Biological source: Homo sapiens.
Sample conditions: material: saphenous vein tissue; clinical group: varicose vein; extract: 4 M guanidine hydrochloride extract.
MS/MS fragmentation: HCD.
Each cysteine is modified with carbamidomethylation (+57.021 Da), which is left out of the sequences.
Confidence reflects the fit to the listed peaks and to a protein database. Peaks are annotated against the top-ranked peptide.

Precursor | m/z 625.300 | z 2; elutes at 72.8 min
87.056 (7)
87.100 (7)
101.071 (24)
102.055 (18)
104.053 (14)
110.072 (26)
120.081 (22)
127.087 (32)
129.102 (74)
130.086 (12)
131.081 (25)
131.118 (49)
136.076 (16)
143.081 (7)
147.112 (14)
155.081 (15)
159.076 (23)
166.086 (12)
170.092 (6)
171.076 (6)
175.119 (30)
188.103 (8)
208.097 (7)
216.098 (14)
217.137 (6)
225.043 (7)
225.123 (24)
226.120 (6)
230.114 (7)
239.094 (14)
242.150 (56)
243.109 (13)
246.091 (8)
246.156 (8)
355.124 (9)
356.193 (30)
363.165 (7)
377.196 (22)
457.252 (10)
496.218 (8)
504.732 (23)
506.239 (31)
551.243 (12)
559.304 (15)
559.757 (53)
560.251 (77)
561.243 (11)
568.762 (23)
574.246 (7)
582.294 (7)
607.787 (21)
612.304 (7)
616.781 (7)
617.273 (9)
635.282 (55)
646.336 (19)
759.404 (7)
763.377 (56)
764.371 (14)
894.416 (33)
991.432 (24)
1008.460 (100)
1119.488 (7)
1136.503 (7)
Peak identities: y1 at 175.119 | y2 at 246.156 | y3 at 377.196 | y4 at 506.239 | y5 at 635.282 | y6 at 763.377 | y7 at 894.416 | y8 at 1008.460 | y8(2+) at 504.732 | y9(2+) at 568.762 | b2 at 242.150 | b3 at 356.193 | y5-H2O at 617.273 | y8-NH3 at 991.432 | y8-NH3(2+) at 496.218 | y9-NH3 at 1119.488 | y9-H2O(2+) at 559.757 | y9-NH3(2+) at 560.251 | b2-NH3 at 225.123 | int(QN) at 243.109 | int(NM) at 246.091 | N immonium at 87.056 | Q immonium at 101.071 | E immonium at 102.055 | M immonium at 104.053
Sequences that fit:
#1 IQNMKEEMAR	0.90
Modifications: none | Theoretical neutral mass: 1248.5955 Da | Intensity explained: 57% | Bond coverage: 9 of 9 | Taxon: Homo sapiens | Measured neutral mass: 1248.585 Da